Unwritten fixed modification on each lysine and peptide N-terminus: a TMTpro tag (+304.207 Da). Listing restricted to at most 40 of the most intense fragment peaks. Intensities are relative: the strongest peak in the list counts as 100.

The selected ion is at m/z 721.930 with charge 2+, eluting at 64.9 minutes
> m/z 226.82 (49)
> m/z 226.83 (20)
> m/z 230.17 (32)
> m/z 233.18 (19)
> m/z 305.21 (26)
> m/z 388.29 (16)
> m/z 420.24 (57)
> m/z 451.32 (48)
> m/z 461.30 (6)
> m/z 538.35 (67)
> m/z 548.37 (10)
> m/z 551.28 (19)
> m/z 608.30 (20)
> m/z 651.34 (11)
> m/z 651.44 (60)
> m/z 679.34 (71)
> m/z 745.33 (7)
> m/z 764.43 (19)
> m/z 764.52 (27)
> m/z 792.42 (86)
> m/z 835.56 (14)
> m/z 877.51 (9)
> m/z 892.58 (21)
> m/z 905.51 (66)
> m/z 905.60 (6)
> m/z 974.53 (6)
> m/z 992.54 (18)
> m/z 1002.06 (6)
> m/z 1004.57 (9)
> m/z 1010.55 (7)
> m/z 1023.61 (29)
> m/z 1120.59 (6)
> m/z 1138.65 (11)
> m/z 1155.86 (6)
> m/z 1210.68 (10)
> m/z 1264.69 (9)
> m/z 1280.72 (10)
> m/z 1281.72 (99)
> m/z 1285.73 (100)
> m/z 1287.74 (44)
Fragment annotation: cleaved tag at 305.21, b_1 at 420.24, y_1 at 451.32, y_2 at 538.35, b_2 at 551.28, b_3 at 608.30, a_4 at 651.34, y_3 at 651.44, b_4 at 679.34, a_5 at 764.43, y_4 at 764.52, b_5 at 792.42, y_5 at 835.56, a_6 at 877.51, y_6 at 892.58, b_6 at 905.51, b_7-H2O at 974.53, b_7 at 992.54, y_7 at 1023.61
First choice: DMGAIISK - almost certain, 99%
Modifications: only the fixed ones
Elemental formula: C51[13C]14H113N11[15N]4O18S
Calculated mass: 1441.8460 Da
Share of listed intensity explained: 58%
Backbone bonds with an ion: 7 of 7
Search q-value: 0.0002
Protein's organism: Bdellovibrio bacteriovorus
Residues the ladder does not order: none

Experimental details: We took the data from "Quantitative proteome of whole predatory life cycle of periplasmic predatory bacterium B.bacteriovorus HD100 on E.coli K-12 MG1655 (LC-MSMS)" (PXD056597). The material is from Bdellovibrio bacteriovorus HD100. Sample details: strain: HD100 and K-12 MG1655; material: cell pellet; genotype: wild type; medium: Ca/HEPES buffer. The proteins underwent trypsin digestion. The mass spectrometer was Orbitrap Fusion Lumos.